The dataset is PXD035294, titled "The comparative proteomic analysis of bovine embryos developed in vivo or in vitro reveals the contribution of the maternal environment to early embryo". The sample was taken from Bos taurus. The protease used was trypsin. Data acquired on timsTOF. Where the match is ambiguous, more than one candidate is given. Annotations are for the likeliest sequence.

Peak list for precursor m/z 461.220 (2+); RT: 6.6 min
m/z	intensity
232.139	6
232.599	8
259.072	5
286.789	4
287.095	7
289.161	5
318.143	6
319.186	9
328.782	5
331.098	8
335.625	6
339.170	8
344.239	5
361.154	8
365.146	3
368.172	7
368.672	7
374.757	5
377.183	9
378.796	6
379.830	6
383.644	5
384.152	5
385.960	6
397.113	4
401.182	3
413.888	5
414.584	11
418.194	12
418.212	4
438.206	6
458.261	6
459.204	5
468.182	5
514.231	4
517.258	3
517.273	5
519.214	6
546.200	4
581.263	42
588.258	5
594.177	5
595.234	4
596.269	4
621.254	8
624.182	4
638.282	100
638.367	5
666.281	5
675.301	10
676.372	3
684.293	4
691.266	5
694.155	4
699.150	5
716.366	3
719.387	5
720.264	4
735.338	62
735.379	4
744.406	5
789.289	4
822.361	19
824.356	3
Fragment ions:
232.139 → y2
418.194 → y4
581.263 → y5
638.282 → y6
735.338 → y7
368.172 → y7^2
822.361 → y8
401.182 → y4-17
621.254 → y6-17
318.143 → int PGY
Call: VSPGYGEGR, very strong
PTMs: none; Calculated mass: 920.4352 Da; Cleavages seen: 6 of 8; Source protein: Heterogeneous nuclear ribonucleoproteins A2/B1 (LOC538435, A0A3Q1NDV9); Precursor neutral mass: 920.425 Da; Order not shown by the fragments: G6-E7, G8-R9